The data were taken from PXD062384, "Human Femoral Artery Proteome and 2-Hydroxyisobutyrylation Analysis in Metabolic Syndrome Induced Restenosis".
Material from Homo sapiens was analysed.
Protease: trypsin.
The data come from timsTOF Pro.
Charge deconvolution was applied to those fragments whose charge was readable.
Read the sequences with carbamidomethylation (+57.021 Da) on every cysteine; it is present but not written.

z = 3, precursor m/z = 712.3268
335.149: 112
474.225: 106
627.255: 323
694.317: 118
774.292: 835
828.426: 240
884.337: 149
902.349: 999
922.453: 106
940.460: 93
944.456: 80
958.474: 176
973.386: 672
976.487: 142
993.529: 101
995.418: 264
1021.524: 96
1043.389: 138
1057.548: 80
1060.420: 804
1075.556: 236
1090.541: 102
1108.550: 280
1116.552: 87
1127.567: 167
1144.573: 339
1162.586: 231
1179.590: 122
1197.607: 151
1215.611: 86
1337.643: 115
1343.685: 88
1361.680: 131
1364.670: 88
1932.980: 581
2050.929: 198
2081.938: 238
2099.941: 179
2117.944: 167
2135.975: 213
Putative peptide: not identified